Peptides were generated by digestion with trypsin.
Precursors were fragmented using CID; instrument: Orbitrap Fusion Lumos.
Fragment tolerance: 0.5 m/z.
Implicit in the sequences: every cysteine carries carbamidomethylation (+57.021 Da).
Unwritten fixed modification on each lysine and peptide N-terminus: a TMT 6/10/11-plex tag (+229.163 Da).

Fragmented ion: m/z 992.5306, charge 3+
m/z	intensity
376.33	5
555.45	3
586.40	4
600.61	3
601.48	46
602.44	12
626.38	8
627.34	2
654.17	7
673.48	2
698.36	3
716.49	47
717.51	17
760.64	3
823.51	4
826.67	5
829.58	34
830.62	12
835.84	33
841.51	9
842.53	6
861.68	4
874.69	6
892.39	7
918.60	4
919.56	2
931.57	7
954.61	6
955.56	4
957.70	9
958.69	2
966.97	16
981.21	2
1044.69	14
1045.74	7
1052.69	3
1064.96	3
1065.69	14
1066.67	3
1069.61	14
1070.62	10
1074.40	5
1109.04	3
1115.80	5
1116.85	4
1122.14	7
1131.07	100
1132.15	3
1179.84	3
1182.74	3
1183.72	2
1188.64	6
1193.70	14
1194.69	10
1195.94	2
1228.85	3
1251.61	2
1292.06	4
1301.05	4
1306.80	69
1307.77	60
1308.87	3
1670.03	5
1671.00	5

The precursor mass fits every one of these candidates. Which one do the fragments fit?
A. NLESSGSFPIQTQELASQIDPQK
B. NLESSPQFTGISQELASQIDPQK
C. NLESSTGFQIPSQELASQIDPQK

C, that is, NLESSTGFQIPSQELASQIDPQK. Matches among the b and y ions: 13 for A, 14 for B and 22 for C.

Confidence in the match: firm, 99%
Peak assignments: 1131.07 b19++, 1306.80 b10, 1307.77 b10 M+1, 716.49 y4, 601.48 y3, 829.58 y5, 835.84 y13++, 717.51 y4 M+1, 966.97 b16++, 1044.69 y7, 1193.70 b9, 1065.69 b8, 830.62 y5 M+1, 602.44 y3 M+1, 1194.69 b9 M+1, 957.70 y6, 1045.74 y7 M+1, 874.69 b14++, 376.33 y1, 1115.80 y8, 1671.00 y13 M+1, 826.67 y13-H2O++, 1670.03 y13, 586.40 b3, 918.60 b7, 1116.85 y8 M+1, 861.68 b6, 760.64 b5, 1066.67 b8 M+1, 1228.85 y9, 958.69 y6 M+1, 919.56 b7 M+1, 673.48 b4, 1195.94 y20++